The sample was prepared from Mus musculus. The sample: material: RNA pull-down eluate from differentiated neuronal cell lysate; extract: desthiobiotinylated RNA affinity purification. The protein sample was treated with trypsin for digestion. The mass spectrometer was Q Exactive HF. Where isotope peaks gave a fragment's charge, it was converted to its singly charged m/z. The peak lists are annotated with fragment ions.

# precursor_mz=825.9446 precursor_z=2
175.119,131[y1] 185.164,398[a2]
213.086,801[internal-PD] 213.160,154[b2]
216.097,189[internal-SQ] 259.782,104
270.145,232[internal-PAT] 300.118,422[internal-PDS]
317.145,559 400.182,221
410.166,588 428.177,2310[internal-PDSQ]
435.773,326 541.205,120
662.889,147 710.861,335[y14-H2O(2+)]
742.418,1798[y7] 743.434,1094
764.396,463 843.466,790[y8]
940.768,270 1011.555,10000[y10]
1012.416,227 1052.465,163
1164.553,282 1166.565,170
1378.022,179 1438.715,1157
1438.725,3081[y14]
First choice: LVPDSQPATPAVSNVR
Assignment confidence: 90%
Lower-ranked matches: none close
Formula: C71H119N21O24
Calculated monoisotopic mass: 1649.8737 Da
Precursor mass error: +0.6 ppm
Share of listed intensity explained: 77%
Taxon: Mus musculus
Measured neutral mass: 1649.875 Da
Residues whose order the peaks leave open: L1-V2, P3-Q6, P7-A8, P10-V15